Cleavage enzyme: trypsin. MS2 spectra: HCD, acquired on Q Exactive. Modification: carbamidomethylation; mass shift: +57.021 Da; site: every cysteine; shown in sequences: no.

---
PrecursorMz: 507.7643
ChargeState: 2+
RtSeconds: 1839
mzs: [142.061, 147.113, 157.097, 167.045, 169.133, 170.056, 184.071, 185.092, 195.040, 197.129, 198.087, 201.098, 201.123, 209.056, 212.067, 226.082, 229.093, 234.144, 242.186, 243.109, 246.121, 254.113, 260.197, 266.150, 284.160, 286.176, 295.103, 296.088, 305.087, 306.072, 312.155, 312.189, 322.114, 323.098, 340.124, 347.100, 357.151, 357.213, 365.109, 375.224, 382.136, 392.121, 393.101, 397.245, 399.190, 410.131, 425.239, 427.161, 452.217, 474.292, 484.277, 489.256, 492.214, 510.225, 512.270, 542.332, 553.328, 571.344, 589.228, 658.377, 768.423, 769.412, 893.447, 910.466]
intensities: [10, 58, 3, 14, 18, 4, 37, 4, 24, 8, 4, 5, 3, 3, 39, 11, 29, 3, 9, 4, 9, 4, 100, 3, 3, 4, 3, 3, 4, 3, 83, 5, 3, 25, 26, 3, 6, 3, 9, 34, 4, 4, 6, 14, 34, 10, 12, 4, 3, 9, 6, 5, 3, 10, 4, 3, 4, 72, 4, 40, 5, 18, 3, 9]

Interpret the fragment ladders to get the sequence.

Precursor m/z 507.7643 at 2+ works out to 1013.514 Da neutral mass.

y series, read from the C-terminus, beginning at water plus a proton (19.018):
y1 147.113: +128.095 = K
y2 260.197: +113.084 = L/I
y3 375.224: +115.027 = D
y4 474.292: +99.068 = V
y5 571.344: +97.052 = P
y6 658.377: +87.033 = S
Step from the last y ion to MH+: 356.14 = unidentified residues

b series, N-terminal end first, starting from the mass of a proton (1.007):
b2 229.093: +228.086 = possibly M + P, or N + N (order not shown)
b3 357.151: +128.058 = Q

What the steps support is [228.086]QSPVDLK; they leave the rest open. L = Leu or Ile.

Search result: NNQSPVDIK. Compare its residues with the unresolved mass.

228.086 Da is NN, whose residues add up to 228.086.
Whole peptide: calculated 1013.514 Da, measured 1013.514.

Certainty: 0.99
Peak assignments:
| m/z | ion |
|---|---|
| 147.113 | y1 |
| 157.097 | int(SP-CO) |
| 169.133 | int(PV-CO) |
| 185.092 | int(SP) |
| 197.129 | int(PV) |
| 201.098 | a2 |
| 212.067 | b2-NH3 |
| 229.093 | b2 |
| 242.186 | y2-H2O |
| 243.109 | int(NQ) |
| 260.197 | y2 |
| 266.150 | int(SPV-H2O) |
| 284.160 | int(SPV) |
| 286.176 | y5^2 |
| 312.155 | int(PVD) |
| 340.124 | b3-NH3 |
| 357.151 | b3 |
| 357.213 | y3-H2O |
| 375.224 | y3 |
| 399.190 | int(SPVD) |
| 425.239 | int(PVDI) |
| 427.161 | b4-NH3 |
| 474.292 | y4 |
| 571.344 | y5 |
| 658.377 | y6 |
| 768.423 | y7-H2O |
| 769.412 | y7-NH3 |